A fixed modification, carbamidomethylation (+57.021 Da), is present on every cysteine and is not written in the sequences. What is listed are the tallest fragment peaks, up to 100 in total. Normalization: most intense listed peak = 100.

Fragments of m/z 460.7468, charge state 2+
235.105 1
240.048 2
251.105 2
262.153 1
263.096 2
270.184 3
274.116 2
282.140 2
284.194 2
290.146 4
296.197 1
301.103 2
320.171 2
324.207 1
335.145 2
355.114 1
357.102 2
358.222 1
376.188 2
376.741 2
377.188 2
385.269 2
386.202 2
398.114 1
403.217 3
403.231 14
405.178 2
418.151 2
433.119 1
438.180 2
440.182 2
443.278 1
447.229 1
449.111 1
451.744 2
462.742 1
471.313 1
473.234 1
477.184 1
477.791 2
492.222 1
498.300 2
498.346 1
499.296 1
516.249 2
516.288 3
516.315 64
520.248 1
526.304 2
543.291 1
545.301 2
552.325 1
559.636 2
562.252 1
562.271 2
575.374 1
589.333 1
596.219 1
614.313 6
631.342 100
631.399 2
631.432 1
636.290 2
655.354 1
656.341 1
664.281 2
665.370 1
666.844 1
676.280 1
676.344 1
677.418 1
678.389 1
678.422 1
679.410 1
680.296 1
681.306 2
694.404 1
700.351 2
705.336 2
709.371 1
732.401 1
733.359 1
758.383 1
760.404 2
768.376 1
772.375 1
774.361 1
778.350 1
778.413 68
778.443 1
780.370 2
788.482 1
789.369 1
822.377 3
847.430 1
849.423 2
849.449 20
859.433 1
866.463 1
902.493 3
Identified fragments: 262.153 (a3), 376.188 (internal-FDL), 386.202 (y3-NH3), 403.231 (y3), 405.178 (b4), 451.744 (precursor-H2O 2+), 498.300 (y4-H2O), 516.315 (y4), 614.313 (y5-NH3), 631.342 (b6), 760.404 (y6-H2O), 778.413 (y6), 849.449 (y7)
Sequences that fit: {"AAFDLIDR": "99%"}
Formula: C41H65N11O13
Precursor mass error: +2.9 ppm
Order not shown by the fragments: F3-D4, D7-R8

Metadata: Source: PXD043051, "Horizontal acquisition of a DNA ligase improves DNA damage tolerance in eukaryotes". The sample derives from Adineta vaga. Sample conditions: material: whole animal soluble protein extract. The proteins were cleaved with trypsin. Run on timsTOF Pro.